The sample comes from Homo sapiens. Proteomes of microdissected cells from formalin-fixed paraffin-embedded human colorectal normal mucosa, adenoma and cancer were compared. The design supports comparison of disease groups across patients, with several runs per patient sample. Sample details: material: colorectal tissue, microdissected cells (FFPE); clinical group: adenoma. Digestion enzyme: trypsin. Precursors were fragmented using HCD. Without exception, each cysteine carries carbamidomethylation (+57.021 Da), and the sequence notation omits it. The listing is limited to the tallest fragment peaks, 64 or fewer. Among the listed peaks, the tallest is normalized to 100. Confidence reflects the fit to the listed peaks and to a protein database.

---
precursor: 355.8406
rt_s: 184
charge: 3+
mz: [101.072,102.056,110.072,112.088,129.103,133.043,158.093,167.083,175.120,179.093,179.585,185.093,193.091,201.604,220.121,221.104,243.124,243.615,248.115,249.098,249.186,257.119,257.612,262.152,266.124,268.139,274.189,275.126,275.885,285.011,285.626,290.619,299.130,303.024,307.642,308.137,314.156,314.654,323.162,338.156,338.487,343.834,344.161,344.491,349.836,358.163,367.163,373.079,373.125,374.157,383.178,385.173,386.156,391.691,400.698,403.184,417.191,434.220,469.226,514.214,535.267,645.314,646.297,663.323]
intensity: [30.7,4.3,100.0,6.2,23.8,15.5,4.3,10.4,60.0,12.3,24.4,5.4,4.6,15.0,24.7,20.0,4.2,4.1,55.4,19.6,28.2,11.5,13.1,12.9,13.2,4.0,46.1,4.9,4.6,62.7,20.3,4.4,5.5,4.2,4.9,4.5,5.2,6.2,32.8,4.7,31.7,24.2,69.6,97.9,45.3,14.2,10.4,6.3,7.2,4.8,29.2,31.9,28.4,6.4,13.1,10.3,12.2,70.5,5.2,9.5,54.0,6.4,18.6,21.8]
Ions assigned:
175.120: y1+
274.189: y2+
434.220: y3+
535.267: y4+
268.139: y4++
663.323: y5+
400.698: y6++
469.226: y7++
266.124: b2+
403.184: b3+
158.093: y1-NH3+
417.191: y3-NH3+
645.314: y5-H2O+
646.297: y5-NH3+
323.162: y5-H2O++
391.691: y6-H2O++
248.115: b2-H2O+
249.098: b2-NH3+
385.173: b3-H2O+
386.156: b3-NH3+
193.091: b3-H2O++
514.214: b4-NH3+
257.119: b4-H2O++
257.612: b4-NH3++
307.642: b5-H2O++
308.137: b5-NH3++
101.072: a1+
349.836: precursor-H2O+++
275.126: int. HH
110.072: immonium H
112.088: immonium R-NH3
133.043: immonium C(cam)
Ranking:
* QHHQTCVR - 0.99
Chemical formula: C42H68N18O13S | Calculated mass: 1064.4934 Da | Precursor error: +6.2 ppm | Backbone bonds with an ion: 7 of 7 | Taxon: Homo sapiens | Observed mass: 1064.500 Da